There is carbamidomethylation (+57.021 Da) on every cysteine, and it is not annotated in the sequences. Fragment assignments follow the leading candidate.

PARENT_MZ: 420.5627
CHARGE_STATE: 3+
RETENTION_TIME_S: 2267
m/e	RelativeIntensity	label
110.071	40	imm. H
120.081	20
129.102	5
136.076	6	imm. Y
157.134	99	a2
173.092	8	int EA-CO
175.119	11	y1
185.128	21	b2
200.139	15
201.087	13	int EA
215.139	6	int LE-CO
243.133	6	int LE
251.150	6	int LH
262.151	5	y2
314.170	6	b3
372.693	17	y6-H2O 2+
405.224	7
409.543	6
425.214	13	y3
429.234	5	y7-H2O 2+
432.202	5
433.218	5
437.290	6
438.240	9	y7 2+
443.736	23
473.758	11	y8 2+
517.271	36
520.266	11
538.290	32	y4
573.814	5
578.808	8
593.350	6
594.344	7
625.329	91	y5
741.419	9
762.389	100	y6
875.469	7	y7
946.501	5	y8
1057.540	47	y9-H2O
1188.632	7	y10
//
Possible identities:
1. ALEALHSLYSR (prob. 99%)
Modifications: none
Molecular formula: C56H90N16O17
Calculated mass: 1258.6670 Da
Matched intensity: 77%
Backbone bonds with an ion: 10 of 10
Source protein: Importin N-terminal domain-containing protein (SMACR_03497, A0A8S8ZF36)
Neutral mass: 1258.666 Da
Cleavage: one end was not made by the enzyme

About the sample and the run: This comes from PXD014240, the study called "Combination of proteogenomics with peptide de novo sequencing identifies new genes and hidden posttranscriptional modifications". The sample was taken from Sordaria macrospora. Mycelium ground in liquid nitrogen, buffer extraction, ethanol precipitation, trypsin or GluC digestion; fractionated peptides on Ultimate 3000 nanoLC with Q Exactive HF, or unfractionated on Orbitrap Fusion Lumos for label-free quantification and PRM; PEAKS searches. Sample details: strain: R19027 (wild type); genotype: wild type; genome: PRJNA391581; material: mycelium; time: 7 days; medium: BMM liquid medium; method: trypsin digestion, pH 8. The peptides result from digestion with trypsin.